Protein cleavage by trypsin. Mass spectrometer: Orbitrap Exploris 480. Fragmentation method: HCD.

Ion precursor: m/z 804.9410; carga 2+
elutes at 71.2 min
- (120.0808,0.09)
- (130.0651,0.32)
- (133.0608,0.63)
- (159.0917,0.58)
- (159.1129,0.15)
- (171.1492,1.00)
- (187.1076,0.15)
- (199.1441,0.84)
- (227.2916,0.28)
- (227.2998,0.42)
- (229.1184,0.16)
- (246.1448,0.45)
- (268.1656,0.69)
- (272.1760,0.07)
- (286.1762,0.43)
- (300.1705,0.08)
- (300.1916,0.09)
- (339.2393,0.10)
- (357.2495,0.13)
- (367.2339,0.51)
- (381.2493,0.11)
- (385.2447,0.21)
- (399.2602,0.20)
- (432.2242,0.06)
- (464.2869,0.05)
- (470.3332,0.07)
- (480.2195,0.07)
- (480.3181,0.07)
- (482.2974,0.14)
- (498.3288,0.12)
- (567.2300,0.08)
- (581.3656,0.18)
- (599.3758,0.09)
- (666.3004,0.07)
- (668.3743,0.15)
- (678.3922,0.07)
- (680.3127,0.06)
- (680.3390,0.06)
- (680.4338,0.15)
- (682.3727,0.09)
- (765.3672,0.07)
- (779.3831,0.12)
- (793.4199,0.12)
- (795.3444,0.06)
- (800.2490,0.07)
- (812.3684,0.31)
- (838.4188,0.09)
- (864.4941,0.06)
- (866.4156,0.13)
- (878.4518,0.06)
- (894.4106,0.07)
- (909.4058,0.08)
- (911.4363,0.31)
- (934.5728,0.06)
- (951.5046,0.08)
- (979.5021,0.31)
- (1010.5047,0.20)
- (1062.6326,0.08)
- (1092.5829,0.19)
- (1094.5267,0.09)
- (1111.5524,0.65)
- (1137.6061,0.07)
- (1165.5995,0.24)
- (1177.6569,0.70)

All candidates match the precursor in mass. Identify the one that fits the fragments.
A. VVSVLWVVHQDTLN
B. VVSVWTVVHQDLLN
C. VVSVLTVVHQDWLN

VVSVLTVVHQDWLN, option C. Matches among the b and y ions: 8 for A, 6 for B and 16 for C.

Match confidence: secure, 99%
Peak identities: 133.0608 (y1); 159.0917 (immonium W); 159.1129 (internal-VS-CO); 171.1492 (a2); 187.1076 (internal-VS); 199.1441 (b2); 229.1184 (y2-NH3); 246.1448 (y2); 268.1656 (b3-H2O); 272.1760 (internal-WL-CO); 286.1762 (b3); 300.1705 (internal-WL); 300.1916 (internal-SVL); 357.2495 (a4); 367.2339 (b4-H2O); 385.2447 (b4); 399.2602 (internal-VSVL); 432.2242 (y3); 470.3332 (a5); 480.2195 (internal-VHQD); 480.3181 (b5-H2O); 498.3288 (b5); 567.2300 (internal-HQDW); 581.3656 (b6-H2O); 599.3758 (b6); 680.4338 (b7-H2O); 682.3727 (b12^2); 795.3444 (y6-NH3); 812.3684 (y6); 894.4106 (y7-NH3); 911.4363 (y7); 934.5728 (b9); 1010.5047 (y8); 1062.6326 (b10); 1094.5267 (y9-NH3); 1111.5524 (y9); 1177.6569 (b11)